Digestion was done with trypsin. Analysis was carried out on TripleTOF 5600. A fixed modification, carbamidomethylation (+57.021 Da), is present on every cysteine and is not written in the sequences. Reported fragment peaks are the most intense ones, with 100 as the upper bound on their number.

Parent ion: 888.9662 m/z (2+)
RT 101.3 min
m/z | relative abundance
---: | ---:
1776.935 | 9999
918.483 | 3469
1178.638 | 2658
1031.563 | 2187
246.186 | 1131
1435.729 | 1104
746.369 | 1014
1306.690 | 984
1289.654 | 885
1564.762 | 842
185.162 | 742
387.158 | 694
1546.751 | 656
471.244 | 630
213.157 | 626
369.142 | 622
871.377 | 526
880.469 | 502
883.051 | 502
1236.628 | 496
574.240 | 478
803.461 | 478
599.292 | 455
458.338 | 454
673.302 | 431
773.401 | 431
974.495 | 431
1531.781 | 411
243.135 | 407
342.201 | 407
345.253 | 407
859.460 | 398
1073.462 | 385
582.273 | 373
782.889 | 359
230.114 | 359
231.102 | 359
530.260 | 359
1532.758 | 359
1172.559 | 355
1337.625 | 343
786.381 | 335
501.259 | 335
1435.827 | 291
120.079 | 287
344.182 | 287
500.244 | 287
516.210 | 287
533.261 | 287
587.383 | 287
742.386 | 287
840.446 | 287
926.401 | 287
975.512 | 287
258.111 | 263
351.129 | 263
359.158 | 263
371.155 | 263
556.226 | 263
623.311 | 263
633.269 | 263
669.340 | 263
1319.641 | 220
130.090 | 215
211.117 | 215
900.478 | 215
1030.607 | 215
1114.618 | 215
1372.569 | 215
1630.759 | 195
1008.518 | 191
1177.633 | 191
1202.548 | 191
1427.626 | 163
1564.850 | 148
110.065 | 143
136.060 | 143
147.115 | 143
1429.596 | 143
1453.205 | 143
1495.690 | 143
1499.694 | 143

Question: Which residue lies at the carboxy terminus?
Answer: K (lysine).

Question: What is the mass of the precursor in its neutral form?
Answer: First m/z − 1.00728, then × 2: 1775.918 Da.

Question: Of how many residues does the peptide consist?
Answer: Number of residues: 15.

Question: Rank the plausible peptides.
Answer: VLEEQFLDDTELVVK, 0.99

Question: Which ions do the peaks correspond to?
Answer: 120.079: immonium F; 147.115: y1; 185.162: a2; 213.157: b2; 230.114: EQ-28 internal; 243.135: LE internal; 246.186: y2; 258.111: EQ internal; 342.201: b3; 344.182: TEL internal; 345.253: y3; 458.338: y4; 471.244: b4; 582.273: b5-17; 587.383: y5; 599.292: b5; 746.369: b6; 782.889: y13^2; 803.461: y7; 859.460: b7; 880.469: parent-17^2; 900.478: y8-18; 918.483: y8; 974.495: b8; 1031.563: y9; 1172.559: b10-18; 1178.638: y10; 1289.654: y11-17; 1306.690: y11; 1435.729: y12; 1531.781: b13; 1546.751: y13-18; 1564.762: y13; 1776.935: parent

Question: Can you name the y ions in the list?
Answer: y1, y2, y3, y4, y5, y7, y8, y9, y10, y11, y12 and y13.

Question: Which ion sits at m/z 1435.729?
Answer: Ion: y12. m/z: 1435.729. Corresponds to the last 12 residues (EQFLDDTELVVK), charge 1+.